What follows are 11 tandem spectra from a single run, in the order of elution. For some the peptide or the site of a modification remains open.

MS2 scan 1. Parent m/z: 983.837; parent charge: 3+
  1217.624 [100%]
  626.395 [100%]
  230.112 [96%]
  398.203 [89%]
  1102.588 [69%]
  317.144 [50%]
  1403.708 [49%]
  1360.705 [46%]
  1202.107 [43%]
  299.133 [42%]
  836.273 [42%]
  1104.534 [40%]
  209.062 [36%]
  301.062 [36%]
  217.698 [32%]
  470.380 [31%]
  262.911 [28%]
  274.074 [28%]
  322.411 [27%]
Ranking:
- TQSVLVLHSDGIGTHWDANQYPGLLAR picked at isotope +1 | highly likely
Explained peaks: [(230.112, "b2"), (299.133, "b3-H2O"), (317.144, "b3"), (398.203, "b4-H2O"), (626.395, "y6"), (1102.588, "y10"), (1104.534, "y20 2+"), (1202.107, "y22-NH3 2+"), (1217.624, "y11"), (1403.708, "y12")]

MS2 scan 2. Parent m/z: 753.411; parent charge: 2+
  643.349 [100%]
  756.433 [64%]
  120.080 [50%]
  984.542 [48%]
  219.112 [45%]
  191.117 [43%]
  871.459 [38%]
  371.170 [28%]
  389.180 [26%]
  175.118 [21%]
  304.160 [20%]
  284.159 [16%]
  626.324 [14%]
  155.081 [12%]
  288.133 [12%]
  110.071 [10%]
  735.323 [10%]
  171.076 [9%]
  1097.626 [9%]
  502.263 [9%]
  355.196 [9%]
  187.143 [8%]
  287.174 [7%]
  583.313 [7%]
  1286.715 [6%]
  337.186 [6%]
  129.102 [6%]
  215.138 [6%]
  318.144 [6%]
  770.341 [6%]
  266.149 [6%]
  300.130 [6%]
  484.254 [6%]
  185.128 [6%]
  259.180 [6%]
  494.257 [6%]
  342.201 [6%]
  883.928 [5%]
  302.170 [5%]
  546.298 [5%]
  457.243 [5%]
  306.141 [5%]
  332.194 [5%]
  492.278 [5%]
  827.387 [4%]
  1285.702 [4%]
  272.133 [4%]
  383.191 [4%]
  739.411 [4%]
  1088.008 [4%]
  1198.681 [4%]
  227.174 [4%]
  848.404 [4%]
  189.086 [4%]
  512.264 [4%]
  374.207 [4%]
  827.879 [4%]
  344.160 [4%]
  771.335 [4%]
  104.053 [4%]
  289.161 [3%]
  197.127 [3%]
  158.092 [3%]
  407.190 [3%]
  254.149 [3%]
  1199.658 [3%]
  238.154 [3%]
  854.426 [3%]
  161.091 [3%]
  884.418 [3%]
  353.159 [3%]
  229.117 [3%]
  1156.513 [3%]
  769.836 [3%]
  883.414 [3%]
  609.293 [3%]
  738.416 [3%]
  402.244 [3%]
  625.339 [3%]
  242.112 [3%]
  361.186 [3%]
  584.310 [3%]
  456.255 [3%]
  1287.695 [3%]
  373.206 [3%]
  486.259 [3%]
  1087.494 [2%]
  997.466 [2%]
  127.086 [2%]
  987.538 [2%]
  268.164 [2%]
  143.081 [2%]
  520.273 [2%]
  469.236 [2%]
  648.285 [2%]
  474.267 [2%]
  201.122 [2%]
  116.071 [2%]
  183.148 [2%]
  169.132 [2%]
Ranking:
- AFSTILDIPGSLNR picked at isotope +2 | almost certain
Explained peaks: [(120.080, "Imm-F"), (127.086, "internal PG-CO"), (155.081, "internal PG"), (158.092, "y1-NH3"), (161.091, "internal ST-CO"), (171.076, "internal ST-H2O"), (175.118, "y1"), (187.143, "internal TI-CO"), (189.086, "internal ST"), (191.117, "a2"), (197.127, "internal TI-H2O"), (201.122, "internal SL"), (215.138, "internal TI"), (219.112, "b2"), (227.174, "internal IL"), (229.117, "internal LD"), (242.112, "internal PGS"), (268.164, "internal IPG"), (272.133, "y2-NH3"), (284.159, "internal STI-H2O"), (288.133, "b3-H2O"), (289.161, "y2"), (302.170, "internal STI"), (306.141, "b3"), (342.201, "internal ILD"), (355.196, "internal IPGS"), (383.191, "internal DIPG"), (389.180, "b4-H2O"), (402.244, "y3"), (407.190, "b4"), (469.236, "internal PGSLN"), (492.278, "a5"), (502.263, "b5-H2O"), (520.273, "b5"), (546.298, "y5"), (625.339, "y6-H2O"), (626.324, "y6-NH3"), (643.349, "y6"), (738.416, "y7-H2O"), (739.411, "y7-NH3"), (756.433, "y7"), (854.426, "y8-NH3"), (871.459, "y8"), (984.542, "y9"), (1097.626, "y10"), (1198.681, "y11"), (1285.702, "y12"), (1286.715, "y12 iso1")]

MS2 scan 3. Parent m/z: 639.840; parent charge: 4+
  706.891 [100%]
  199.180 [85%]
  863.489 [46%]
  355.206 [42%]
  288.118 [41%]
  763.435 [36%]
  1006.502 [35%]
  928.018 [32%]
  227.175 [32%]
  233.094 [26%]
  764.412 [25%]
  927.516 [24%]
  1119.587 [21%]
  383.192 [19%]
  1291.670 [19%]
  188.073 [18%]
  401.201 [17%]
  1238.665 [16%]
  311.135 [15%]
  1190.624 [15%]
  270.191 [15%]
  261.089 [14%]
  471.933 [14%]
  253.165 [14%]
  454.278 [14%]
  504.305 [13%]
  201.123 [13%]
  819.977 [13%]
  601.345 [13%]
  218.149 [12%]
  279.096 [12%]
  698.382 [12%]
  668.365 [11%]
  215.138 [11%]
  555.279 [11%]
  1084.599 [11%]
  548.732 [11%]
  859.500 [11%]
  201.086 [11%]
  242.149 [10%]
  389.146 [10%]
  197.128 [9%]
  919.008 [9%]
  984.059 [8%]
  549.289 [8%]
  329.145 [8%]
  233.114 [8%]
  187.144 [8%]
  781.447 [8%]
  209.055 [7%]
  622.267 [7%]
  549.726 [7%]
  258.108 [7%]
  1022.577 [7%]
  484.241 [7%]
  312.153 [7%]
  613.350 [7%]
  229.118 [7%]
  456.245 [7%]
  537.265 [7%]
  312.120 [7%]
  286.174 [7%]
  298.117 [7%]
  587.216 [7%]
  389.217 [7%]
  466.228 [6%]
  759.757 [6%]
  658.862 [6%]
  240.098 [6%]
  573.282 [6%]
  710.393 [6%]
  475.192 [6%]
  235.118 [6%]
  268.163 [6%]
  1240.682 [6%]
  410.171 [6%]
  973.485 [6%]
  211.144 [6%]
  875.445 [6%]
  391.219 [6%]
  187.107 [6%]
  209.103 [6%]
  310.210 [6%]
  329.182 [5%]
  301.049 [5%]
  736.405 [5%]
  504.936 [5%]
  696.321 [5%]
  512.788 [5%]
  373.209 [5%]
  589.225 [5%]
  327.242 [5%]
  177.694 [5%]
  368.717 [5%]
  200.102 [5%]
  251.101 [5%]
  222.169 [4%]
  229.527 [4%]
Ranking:
- MEQAEIQSLLPHRYPFLLVDR picked at isotope +1 | almost certain
Explained peaks: [(233.094, "a2"), (261.089, "b2"), (311.135, "internal EQA-H2O"), (329.145, "internal EQA"), (329.182, "internal IQS"), (373.209, "y6-NH3 2+"), (389.146, "b3"), (389.217, "y3"), (391.219, "internal PHR"), (504.305, "internal LPHR"), (589.225, "b5"), (698.382, "y11-NH3 2+"), (706.891, "y11 2+"), (763.435, "y12 2+"), (819.977, "y13 2+"), (859.500, "y7"), (863.489, "y14 2+"), (919.008, "y15-NH3 2+"), (927.516, "y15 2+"), (928.018, "y15 2+ iso1"), (984.059, "y16 2+"), (1022.577, "y8")]

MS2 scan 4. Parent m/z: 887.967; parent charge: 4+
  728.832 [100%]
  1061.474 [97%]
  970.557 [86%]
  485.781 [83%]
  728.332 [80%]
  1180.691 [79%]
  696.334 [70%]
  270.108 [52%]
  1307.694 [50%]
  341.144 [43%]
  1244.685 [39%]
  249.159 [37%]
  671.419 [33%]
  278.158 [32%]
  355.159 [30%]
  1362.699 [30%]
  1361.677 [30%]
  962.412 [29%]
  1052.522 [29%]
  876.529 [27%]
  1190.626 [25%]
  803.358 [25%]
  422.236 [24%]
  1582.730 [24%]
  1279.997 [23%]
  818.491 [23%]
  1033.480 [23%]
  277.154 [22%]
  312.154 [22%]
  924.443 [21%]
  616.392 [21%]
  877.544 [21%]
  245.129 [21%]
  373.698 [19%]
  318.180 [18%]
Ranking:
- YHHTFEFVPGDIGGQAIDKVGVPLPQETLALAK picked at isotope +1 | about even
Explained peaks: [(270.108, "internal PGD"), (355.159, "internal PQE"), (485.781, "y9 2+"), (962.412, "b7"), (970.557, "y9"), (1033.480, "a8"), (1061.474, "b8"), (1180.691, "y11")]

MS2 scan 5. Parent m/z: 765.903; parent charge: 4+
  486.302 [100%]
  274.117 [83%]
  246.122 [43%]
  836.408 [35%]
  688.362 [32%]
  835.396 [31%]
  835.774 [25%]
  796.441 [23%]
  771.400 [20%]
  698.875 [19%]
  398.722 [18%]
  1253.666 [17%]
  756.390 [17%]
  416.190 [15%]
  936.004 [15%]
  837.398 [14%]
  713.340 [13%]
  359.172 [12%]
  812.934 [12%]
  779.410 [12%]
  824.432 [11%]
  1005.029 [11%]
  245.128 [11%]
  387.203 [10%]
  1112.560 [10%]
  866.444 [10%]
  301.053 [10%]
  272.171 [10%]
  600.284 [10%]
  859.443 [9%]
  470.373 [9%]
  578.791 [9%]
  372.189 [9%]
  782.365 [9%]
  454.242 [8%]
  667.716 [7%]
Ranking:
- SWLPAPALDTHFVLN[Deamidated]GETLTVPAEARPR picked at isotope +1 | highly likely
Explained peaks: [(246.122, "a2"), (272.171, "y2"), (274.117, "b2"), (387.203, "b3"), (398.722, "y7 2+"), (454.242, "internal EARP"), (698.875, "y13 2+"), (756.390, "y14 2+"), (779.410, "y7-NH3"), (796.441, "y7"), (812.934, "y15 2+"), (835.774, "y23 3+"), (859.443, "y24 3+"), (936.004, "y17 2+"), (1112.560, "y20 2+")]

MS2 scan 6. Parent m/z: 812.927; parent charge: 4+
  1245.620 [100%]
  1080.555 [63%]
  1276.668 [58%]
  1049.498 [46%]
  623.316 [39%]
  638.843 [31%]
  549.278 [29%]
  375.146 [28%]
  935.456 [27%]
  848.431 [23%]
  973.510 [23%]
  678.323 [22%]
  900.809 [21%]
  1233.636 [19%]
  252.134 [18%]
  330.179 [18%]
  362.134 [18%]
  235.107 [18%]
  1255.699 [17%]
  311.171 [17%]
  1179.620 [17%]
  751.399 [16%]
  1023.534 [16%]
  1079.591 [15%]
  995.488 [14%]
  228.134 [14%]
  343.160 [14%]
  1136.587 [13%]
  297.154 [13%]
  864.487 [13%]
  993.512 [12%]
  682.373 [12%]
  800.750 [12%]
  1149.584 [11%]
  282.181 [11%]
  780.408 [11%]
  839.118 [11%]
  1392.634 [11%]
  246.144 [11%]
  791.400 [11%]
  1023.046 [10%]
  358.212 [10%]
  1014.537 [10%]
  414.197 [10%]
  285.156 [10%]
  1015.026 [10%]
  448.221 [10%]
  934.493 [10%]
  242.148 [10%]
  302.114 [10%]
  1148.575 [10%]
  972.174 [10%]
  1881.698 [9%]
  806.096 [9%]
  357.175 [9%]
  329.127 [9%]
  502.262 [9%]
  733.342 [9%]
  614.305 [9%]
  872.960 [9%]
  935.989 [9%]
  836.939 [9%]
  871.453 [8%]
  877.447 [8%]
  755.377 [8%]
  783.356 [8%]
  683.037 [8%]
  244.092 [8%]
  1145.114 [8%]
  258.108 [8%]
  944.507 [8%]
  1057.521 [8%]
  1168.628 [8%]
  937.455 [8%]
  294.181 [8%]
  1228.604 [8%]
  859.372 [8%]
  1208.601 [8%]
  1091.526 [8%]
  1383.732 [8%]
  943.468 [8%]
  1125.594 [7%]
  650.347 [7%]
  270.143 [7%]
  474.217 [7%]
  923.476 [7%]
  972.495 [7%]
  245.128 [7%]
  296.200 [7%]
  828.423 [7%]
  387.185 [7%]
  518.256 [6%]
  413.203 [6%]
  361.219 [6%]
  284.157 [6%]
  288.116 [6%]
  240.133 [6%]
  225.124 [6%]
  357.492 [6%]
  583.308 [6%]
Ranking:
- YGINVADVQEIVTTAIGGRPATQVFEGERR picked at isotope +2 | highly likely
Explained peaks: [(448.221, "b4"), (682.373, "y19 3+"), (733.342, "b7"), (780.408, "y14 2+"), (828.423, "y15-NH3 2+"), (836.939, "y15 2+"), (900.809, "y25 3+"), (943.468, "b9-NH3"), (973.510, "y18 2+"), (1014.537, "y19-NH3 2+"), (1023.046, "y19 2+"), (1079.591, "y20 2+")]

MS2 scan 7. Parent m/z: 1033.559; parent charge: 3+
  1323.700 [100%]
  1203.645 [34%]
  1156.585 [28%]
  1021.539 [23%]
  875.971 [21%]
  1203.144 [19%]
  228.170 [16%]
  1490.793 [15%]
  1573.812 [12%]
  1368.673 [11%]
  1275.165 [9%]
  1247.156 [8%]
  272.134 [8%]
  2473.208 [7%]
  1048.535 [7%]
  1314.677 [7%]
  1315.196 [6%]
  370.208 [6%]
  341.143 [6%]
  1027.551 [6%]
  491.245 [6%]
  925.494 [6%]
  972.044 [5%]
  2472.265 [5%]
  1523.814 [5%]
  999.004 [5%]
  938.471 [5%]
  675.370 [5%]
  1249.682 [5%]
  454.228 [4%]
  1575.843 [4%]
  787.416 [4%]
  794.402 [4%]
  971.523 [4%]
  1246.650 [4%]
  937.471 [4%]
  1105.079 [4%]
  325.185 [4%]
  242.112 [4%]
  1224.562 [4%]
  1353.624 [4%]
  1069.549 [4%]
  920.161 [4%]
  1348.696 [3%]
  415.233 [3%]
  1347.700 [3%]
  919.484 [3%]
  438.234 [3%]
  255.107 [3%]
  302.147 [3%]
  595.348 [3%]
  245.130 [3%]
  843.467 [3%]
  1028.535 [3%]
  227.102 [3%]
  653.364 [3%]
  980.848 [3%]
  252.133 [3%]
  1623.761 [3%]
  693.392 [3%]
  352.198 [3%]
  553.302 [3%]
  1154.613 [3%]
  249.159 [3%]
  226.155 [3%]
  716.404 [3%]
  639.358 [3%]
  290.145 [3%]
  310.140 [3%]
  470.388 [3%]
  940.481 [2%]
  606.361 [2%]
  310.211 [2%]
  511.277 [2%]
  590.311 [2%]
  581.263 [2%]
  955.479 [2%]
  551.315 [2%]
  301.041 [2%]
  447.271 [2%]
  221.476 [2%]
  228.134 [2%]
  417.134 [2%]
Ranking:
- DRPPDKLDAAILFAPAGDLVPHALEALDR picked at isotope +2 | highly likely
Explained peaks: [(255.107, "b2-NH3"), (272.134, "b2"), (290.145, "y2"), (454.228, "y8-NH3 2+"), (511.277, "y9 2+"), (581.263, "b5"), (653.364, "b12 2+"), (716.404, "y6"), (787.416, "y7"), (937.471, "b8"), (938.471, "b8 iso1"), (1021.539, "y9"), (1249.682, "y24-H2O 2+"), (1347.700, "b26 2+"), (1348.696, "y12"), (1523.814, "b14"), (1573.812, "y15")]

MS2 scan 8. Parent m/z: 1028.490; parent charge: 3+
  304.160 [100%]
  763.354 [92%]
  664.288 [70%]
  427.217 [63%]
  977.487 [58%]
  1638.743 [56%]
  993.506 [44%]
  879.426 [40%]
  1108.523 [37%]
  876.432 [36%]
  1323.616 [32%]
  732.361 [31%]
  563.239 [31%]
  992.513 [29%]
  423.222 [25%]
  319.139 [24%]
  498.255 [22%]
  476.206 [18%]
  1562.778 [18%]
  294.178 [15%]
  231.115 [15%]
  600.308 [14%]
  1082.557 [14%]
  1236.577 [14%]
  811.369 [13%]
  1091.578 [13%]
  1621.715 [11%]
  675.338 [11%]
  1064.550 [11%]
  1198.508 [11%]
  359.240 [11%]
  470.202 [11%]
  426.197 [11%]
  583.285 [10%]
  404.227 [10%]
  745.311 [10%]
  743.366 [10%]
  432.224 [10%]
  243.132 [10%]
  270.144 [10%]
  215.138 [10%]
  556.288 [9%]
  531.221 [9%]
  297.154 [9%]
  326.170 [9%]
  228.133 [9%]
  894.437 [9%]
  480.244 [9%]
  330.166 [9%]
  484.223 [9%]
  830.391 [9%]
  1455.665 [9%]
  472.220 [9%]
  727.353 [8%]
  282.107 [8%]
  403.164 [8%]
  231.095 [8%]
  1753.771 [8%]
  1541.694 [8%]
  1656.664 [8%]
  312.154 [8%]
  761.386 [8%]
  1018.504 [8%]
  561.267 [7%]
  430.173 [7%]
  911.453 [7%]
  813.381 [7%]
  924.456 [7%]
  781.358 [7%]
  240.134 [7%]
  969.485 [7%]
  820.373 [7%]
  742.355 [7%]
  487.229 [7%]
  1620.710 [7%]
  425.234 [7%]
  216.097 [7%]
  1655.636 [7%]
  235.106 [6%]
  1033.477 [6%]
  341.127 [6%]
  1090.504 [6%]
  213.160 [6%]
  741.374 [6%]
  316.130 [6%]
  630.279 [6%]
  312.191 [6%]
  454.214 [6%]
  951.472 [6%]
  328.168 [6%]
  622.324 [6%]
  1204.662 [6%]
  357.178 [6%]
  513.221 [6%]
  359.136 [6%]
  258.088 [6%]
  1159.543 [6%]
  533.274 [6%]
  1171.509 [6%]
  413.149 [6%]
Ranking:
- GFNIESLSVAPTLDPSMSQMTIVTSGDER picked at isotope +1 | almost certain
Explained peaks: [(213.160, "internal IV"), (215.138, "internal TL"), (216.097, "internal SQ"), (228.133, "internal NI"), (243.132, "internal IE"), (270.144, "internal APT"), (294.178, "internal PTL-H2O"), (304.160, "y2"), (312.154, "internal IES-H2O"), (312.191, "internal PTL"), (316.130, "internal PSM"), (319.139, "b3"), (326.170, "internal LDP"), (330.166, "internal IES"), (357.178, "internal NIE"), (403.164, "internal PSMS"), (404.227, "a4"), (427.217, "internal PTLD"), (432.224, "b4"), (476.206, "y4"), (480.244, "y9-H2O 2+"), (531.221, "internal PSMSQ"), (533.274, "a5"), (561.267, "b5"), (563.239, "y5"), (630.279, "b6-H2O"), (664.288, "y6"), (743.366, "b7-H2O"), (761.386, "b7"), (763.354, "y7"), (811.369, "y15-NH3 2+"), (830.391, "b8-H2O"), (876.432, "y8"), (977.487, "y9"), (1018.504, "b10"), (1090.504, "y10-H2O"), (1108.523, "y10"), (1236.577, "y11"), (1323.616, "y12"), (1541.694, "y14"), (1620.710, "y15-H2O"), (1621.715, "y15-NH3"), (1638.743, "y15"), (1753.771, "y16")]

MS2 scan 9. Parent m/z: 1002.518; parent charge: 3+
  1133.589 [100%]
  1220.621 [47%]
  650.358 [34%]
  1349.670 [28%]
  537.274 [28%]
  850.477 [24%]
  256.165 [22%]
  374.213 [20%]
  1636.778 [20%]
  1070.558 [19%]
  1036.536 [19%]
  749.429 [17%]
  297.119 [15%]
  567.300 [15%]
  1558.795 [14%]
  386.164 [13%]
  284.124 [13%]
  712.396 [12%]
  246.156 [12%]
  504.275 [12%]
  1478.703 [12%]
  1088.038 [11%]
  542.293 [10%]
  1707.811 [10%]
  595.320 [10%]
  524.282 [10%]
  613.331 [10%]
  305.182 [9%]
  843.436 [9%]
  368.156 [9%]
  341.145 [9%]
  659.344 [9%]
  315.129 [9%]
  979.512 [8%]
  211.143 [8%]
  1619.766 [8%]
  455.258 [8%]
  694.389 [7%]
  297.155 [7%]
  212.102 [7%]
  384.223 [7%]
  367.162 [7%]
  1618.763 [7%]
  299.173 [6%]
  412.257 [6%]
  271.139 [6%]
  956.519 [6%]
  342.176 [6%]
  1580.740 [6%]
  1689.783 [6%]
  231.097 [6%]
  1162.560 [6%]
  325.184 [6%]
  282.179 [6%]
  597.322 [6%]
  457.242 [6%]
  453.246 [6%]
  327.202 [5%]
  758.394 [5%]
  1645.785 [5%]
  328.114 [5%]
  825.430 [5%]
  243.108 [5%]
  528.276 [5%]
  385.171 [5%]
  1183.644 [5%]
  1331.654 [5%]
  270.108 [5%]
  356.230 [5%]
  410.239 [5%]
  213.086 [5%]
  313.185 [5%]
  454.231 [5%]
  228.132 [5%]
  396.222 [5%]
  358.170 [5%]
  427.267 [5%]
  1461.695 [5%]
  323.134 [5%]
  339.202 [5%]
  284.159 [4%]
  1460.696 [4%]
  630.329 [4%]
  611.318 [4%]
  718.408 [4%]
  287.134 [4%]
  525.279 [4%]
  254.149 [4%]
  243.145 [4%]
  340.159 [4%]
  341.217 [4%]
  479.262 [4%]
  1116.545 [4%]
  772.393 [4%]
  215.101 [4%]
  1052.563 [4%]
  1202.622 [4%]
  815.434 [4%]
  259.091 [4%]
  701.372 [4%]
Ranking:
- ALAAGASAVMLGGLLAGTEESPGETVLYQAR picked at isotope +2 | almost certain
Explained peaks: [(213.086, "internal TE-H2O"), (228.132, "internal LGG"), (231.097, "internal TE"), (246.156, "y2"), (256.165, "b3"), (259.091, "internal EE"), (271.139, "internal AAGA"), (284.124, "internal PGE"), (287.134, "internal AGAS"), (313.185, "internal LAAG"), (327.202, "b4"), (341.217, "internal LGGL"), (356.230, "a5"), (374.213, "y3"), (384.223, "b5"), (385.171, "internal PGET"), (427.267, "a6"), (455.258, "b6"), (524.282, "b7-H2O"), (537.274, "y4"), (542.293, "b7"), (567.300, "y10 2+"), (595.320, "b8-H2O"), (597.322, "internal PGETVL"), (613.331, "b8"), (650.358, "y5"), (694.389, "b9-H2O"), (712.396, "b9"), (749.429, "y6"), (825.430, "b10-H2O"), (843.436, "b10"), (850.477, "y7"), (956.519, "b11"), (979.512, "y8"), (1036.536, "y9"), (1052.563, "b13-H2O"), (1070.558, "b13"), (1133.589, "y10"), (1183.644, "b14"), (1202.622, "y11-H2O"), (1220.621, "y11"), (1331.654, "y12-H2O"), (1349.670, "y12"), (1460.696, "y13-H2O"), (1461.695, "y13-NH3"), (1478.703, "y13"), (1618.763, "y15-H2O"), (1619.766, "y15-NH3"), (1636.778, "y15"), (1689.783, "y16-H2O"), (1707.811, "y16")]

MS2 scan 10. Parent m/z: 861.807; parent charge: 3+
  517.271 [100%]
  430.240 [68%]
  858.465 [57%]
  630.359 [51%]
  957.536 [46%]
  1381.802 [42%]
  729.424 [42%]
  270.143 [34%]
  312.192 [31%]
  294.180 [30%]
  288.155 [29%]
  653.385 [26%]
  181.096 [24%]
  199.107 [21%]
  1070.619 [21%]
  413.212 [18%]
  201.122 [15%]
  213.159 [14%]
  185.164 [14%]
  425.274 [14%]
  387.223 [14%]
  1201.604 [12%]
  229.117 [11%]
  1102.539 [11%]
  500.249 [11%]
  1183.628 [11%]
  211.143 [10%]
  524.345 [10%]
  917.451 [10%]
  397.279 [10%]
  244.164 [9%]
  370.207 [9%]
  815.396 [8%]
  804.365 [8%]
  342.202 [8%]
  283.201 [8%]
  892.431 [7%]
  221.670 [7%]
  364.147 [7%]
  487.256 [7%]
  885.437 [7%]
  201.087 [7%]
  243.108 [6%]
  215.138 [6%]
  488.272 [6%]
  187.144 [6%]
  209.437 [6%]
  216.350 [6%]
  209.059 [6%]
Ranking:
- SSIVTDSNIQGVPTLLVEVLSPGTR picked at isotope +1 | almost certain
Explained peaks: [(181.096, "internal PT-H2O"), (185.164, "internal IV-CO"), (187.144, "internal TL-CO"), (199.107, "internal PT"), (201.122, "internal SI"), (213.159, "internal IV"), (215.138, "internal TL"), (229.117, "internal VE"), (270.143, "b3-H2O"), (288.155, "b3"), (294.180, "internal PTL-H2O"), (312.192, "internal PTL"), (342.202, "internal LVE"), (387.223, "b4"), (413.212, "y4-NH3"), (425.274, "internal PTLL"), (430.240, "y4"), (488.272, "b5"), (500.249, "y5-NH3"), (517.271, "y5"), (524.345, "internal PTLLV"), (630.359, "y6"), (653.385, "internal PTLLVE"), (729.424, "y7"), (804.365, "b8"), (858.465, "y8"), (917.451, "b9"), (957.536, "y9"), (1070.619, "y10"), (1102.539, "b11"), (1201.604, "b12"), (1381.802, "y13")]

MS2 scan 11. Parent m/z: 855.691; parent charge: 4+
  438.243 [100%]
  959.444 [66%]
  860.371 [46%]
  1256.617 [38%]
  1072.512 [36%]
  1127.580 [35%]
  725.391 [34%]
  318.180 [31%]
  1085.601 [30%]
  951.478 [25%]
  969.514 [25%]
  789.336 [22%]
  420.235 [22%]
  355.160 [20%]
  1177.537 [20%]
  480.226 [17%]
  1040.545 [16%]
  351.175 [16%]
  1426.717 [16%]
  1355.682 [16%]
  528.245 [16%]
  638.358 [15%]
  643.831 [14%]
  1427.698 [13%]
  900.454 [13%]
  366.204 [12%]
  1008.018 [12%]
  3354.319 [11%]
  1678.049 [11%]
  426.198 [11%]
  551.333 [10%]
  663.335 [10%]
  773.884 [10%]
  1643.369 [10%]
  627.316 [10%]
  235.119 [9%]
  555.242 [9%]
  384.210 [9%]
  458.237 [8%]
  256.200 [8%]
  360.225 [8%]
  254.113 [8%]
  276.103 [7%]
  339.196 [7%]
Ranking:
- AFVP[Oxidation]GAEAEYAAVLITGSGTAAVESALMSSIPHGK picked at isotope +1 | highly likely
Explained peaks: [(318.180, "b3"), (420.235, "y4-H2O"), (438.243, "y4"), (551.333, "y5"), (638.358, "y6"), (725.391, "y7"), (900.454, "y19 2+"), (969.514, "y9"), (1040.545, "y10"), (1127.580, "y11"), (1256.617, "y12"), (1355.682, "y13"), (1426.717, "y14")]

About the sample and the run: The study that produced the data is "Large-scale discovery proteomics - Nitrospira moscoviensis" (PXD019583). Material from Nitrospira moscoviensis was analysed. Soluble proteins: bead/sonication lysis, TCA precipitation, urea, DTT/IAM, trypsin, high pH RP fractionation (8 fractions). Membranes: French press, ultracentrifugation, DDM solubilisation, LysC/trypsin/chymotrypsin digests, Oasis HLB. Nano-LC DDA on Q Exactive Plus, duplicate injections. Sample conditions: run type: fraction series; strain: M-1; genome: NZ_CP011801.1; material: cells; medium: NOB mineral salts medium with nitrite; setting: membrane bioreactor, steady state; extract: soluble protein fraction, high pH reversed-phase fractionated; fraction: high pH fraction 7. Digested with trypsin.